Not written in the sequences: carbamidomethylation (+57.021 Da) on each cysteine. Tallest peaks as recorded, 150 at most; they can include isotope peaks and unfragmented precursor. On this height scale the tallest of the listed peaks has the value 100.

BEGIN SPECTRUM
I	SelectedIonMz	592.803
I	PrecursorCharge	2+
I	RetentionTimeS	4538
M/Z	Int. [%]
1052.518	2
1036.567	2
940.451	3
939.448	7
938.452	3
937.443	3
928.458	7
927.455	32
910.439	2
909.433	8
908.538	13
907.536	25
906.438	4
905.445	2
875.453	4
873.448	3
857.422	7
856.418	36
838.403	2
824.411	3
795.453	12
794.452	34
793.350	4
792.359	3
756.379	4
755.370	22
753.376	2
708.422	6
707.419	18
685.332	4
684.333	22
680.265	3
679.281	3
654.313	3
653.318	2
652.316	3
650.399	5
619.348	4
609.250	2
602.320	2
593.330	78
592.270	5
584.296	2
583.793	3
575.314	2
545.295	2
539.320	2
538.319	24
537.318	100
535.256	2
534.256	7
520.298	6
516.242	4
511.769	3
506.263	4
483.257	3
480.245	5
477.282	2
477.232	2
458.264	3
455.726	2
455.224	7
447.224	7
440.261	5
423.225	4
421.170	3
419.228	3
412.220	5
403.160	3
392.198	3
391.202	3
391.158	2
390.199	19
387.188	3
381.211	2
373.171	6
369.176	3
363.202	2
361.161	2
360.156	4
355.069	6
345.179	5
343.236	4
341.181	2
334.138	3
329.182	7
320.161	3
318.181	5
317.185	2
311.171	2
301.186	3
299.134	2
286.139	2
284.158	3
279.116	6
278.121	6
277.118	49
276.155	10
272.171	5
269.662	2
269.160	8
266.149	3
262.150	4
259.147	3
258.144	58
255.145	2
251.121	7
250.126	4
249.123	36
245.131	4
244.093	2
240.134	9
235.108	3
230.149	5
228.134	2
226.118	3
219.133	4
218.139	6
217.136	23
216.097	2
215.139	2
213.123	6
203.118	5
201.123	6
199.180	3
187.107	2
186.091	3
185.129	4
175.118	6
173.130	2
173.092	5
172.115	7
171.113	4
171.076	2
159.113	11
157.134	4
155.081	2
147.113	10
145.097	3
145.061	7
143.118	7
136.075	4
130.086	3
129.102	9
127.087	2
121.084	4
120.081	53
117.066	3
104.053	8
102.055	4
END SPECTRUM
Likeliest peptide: SGLATAFFNEK - 99%
Matched intensity: 32%; Protein match: RNA helicase (AXG93_3384s1470, A0A176WGC9); Location: 483-493; Taxon: Marchantia polymorpha; Observed mass: 1183.591 Da; Stretches of unproven order: S1-G2
Ion assignments:
  102.055 E immonium
  117.066 a2
  120.081 F immonium
  121.084 F immonium M+1
  129.102 y1-18
  130.086 y1-17
  145.061 b2
  147.113 y1
  230.149 a3
  240.134 b3-18
  258.144 b3
  259.147 b3 M+1
  276.155 y2
  301.186 a4
  311.171 b4-18
  320.161 internal TAF
  329.182 b4
  373.171 y3-17
  390.199 y3
  391.158 internal FNE
  391.202 y3 M+1
  412.220 b5-18
  455.224 y8-18^2
  455.726 y8-18^2 M+1
  483.257 b6-18
  511.769 y9-18^2
  583.793 prec-18^2
  584.296 prec-18^2 M+1
  684.333 y5
  685.332 y5 M+1
  755.370 y6
  756.379 y6 M+1
  838.403 y7-18
  856.418 y7
  857.422 y7 M+1
  927.455 y8
  928.458 y8 M+1

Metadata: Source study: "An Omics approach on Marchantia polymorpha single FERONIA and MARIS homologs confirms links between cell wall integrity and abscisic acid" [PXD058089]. Derived from Marchantia polymorpha. Recorded for this sample: run type: fraction series; material: thallus with rhizoids; pooled conditions: Tak-1, Tak-2, Mpfer-1, Mpmri-1; extract: strong cation exchange fractionation; fraction: SCX fraction 7. The digestion used trypsin. MS/MS on Q Exactive Plus, fragmentation by HCD.